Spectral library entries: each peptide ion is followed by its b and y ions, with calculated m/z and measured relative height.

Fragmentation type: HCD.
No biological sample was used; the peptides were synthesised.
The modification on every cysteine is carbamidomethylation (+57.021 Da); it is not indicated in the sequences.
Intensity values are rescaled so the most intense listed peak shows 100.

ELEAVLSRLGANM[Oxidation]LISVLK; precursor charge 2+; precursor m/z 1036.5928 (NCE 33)
147.113 11 y1
243.134 4 b2
260.197 16 y2
359.265 5 y3
372.177 5 b3
443.214 7 b4
446.297 12 y4
542.282 7 b5
559.381 4 y5
627.346 4 b12^2
655.366 3 b6
672.465 1 y6
700.864 15 b13^2
742.398 1 b7
757.406 4 b14^2
765.955 1 y14^2
813.948 1 b15^2
851.008 4 y16^2
857.464 1 b16^2
898.499 8 b8
1004.581 100 y9
1011.583 7 b9
1068.605 4 b10
1139.642 4 b11
1253.685 5 b12
1400.720 2 b13
1513.804 3 b14
1626.888 1 b15

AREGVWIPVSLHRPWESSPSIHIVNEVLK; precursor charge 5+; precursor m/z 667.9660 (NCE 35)
147.113 26 y1
260.197 18 y2
350.182 11 b6^2
359.265 4 y3
406.724 3 b7^2
414.210 1 b4
476.285 16 y8^2
488.308 2 y4
513.278 36 b5
532.827 3 y9^2
602.351 6 y5
624.869 8 y11^2
668.385 32 y12^2
673.372 3 b12^2
699.357 100 b6
701.419 15 y6
710.048 4 y18^3
747.743 2 y19^3
776.753 15 y20^3
809.776 6 y21^3
812.441 30 b7
814.503 15 y7
842.127 19 y22^3
869.462 2 y15^2
951.562 11 y8
1064.568 3 y18^2
1164.627 5 y20^2
1214.161 3 y21^2
1248.731 4 y11

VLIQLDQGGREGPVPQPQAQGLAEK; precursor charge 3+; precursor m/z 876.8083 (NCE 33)
147.113 13 y1
213.160 86 b2
276.155 6 y2
326.244 13 b3
347.193 16 y3
454.302 12 b4
460.277 5 y4
471.256 16 y9^2
517.298 20 y5
583.812 17 y11^2
605.333 4 b11^2
716.394 17 y7
909.977 15 y18^2
941.505 100 y9
974.006 12 y19^2
1031.519 22 y20^2
1088.061 23 y21^2
1152.091 13 y22^2
1166.616 44 y11
1208.633 12 y23^2
1266.680 12 b12
1419.759 7 y14
1462.801 14 b14

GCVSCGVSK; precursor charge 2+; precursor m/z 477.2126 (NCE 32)
147.113 21 y1
218.059 64 b2
234.145 29 y2
317.128 11 b3
333.213 7 y3
390.235 17 y4
404.160 24 b4
550.265 23 y5
637.297 100 y6
736.366 87 y7

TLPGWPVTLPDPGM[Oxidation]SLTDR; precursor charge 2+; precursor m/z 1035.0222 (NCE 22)
175.119 1 y1
555.293 16 b5
751.414 4 b7
757.880 8 y14^2
850.919 3 y15^2
892.419 9 y8
927.956 100 y17^2
965.545 5 b9
1104.499 16 y10
1177.625 3 b11
1217.583 3 y11
1318.631 2 y12
1514.752 21 y14

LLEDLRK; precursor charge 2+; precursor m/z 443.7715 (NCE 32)
147.113 1 y1
227.175 18 b2
266.166 1 y4^2
303.214 2 y2
330.687 3 y5^2
356.218 1 b3
387.229 22 y6^2
416.298 61 y3
471.245 1 b4
531.325 25 y4
660.367 100 y5
740.430 1 b6
773.452 38 y6

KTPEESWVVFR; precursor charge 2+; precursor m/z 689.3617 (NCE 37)
175.119 16 y1
230.150 9 b2
322.187 10 y2
421.256 13 y3
520.324 16 y4
574.790 17 y9^2
625.314 1 y10^2
706.404 17 y5
793.436 39 y6
922.478 52 y7
1051.521 41 y8
1148.573 100 y9
1249.621 10 y10

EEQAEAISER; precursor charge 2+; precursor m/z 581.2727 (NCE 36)
175.119 30 y1
259.092 10 b2
304.162 6 y2
387.151 8 b3
391.194 66 y3
458.188 2 b4
504.278 45 y4
575.315 100 y5
704.357 82 y6
775.394 97 y7
903.453 37 y8
1032.496 2 y9

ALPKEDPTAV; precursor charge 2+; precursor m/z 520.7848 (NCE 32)
118.086 45 y1
185.128 37 b2
189.123 58 y2
387.224 18 y4
428.724 32 y8^2
502.251 8 y5
654.346 20 b6
852.446 13 b8
856.441 100 y8
923.483 14 b9

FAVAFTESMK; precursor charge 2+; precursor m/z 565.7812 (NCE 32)
147.113 49 y1
219.113 100 b2
278.153 6 y2
318.181 23 b3
365.185 22 y3
494.228 12 y4
595.276 30 y5
742.344 60 y6
813.381 92 y7
912.450 88 y8
983.487 22 y9

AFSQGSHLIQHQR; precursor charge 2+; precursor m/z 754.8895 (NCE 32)
440.236 56 y3
466.265 30 y7^2
568.295 56 y4
645.837 100 y11^2
681.379 33 y5
794.463 30 y6
828.400 43 b8
931.522 33 y7
1075.576 49 y9

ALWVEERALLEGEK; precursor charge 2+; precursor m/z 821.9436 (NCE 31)
147.113 55 y1
185.128 21 b2
276.155 14 y2
333.177 99 y3
371.208 47 b3
442.735 2 b7^2
462.219 44 y4
470.276 11 b4
478.253 4 b8^2
522.788 6 y9^2
534.795 2 b9^2
575.304 32 y5
587.309 6 y10^2
599.319 4 b5
636.843 16 y11^2
655.859 1 b11^2
688.388 8 y6
728.361 3 b6
729.883 100 y12^2
759.425 11 y7
786.425 17 y13^2
884.462 13 b7
915.526 14 y8
955.500 12 b8
1044.568 21 y9
1068.584 31 b9
1173.611 41 y10
1181.668 35 b10
1272.679 35 y11
1310.710 46 b11
1367.732 15 b12
1458.759 20 y12
1496.774 26 b13

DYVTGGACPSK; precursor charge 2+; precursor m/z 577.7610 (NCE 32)
147.113 4 y1
234.145 4 y2
279.098 83 b2
310.147 1 y6^2
331.198 52 y3
338.658 1 y7^2
378.166 11 b3
389.182 3 y8^2
438.716 1 y9^2
479.214 5 b4
491.228 13 y4
536.235 1 b5
562.265 4 y5
593.257 1 b6
619.287 14 y6
664.294 1 b7
676.308 54 y7
777.356 100 y8
876.424 29 y9